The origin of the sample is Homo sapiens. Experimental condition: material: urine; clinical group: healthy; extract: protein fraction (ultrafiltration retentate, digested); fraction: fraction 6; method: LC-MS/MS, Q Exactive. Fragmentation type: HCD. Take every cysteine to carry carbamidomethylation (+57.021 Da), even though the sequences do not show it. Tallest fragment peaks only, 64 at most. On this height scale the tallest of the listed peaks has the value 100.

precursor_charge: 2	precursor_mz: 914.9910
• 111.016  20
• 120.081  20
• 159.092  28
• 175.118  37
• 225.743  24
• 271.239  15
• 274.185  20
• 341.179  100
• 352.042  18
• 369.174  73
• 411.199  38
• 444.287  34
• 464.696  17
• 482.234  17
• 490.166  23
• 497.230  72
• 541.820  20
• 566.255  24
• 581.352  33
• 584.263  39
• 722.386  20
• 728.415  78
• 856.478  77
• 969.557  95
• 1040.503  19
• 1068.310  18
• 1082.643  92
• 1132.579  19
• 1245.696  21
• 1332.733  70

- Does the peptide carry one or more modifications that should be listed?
  Yes, record cyclisation to pyroglutamate on the N-terminus.

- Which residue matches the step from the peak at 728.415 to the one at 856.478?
  Peak-to-peak difference 128.063; matches glutamine (Q), residue mass 128.059.

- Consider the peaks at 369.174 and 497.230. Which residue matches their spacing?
  Here the gap is 128.056, a match for glutamine (Q) with its residue mass of 128.059.

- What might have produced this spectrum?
  (-17.03)-QSGLQSYLLQFHGLVR (prob. 0.99)

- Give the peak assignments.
  341.18: a4, 969.56: y8, 1082.64: y9, 728.42: y6, 856.48: y7, 369.17: b4, 497.23: b5, 1332.73: y11, 584.26: b6, 175.12: y1, 444.29: y4, 581.35: y5, 566.26: b6-H2O, 1245.70: y10, 722.39: y12-NH3^2, 274.19: y2, 120.08: immonium F, 541.82: y9^2

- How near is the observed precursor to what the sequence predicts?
  Calculation gives m/z 914.9889, hence an error of +2.3 ppm.

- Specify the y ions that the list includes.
  y1, y2, y4, y5, y6, y7, y8, y9, y10 and y11.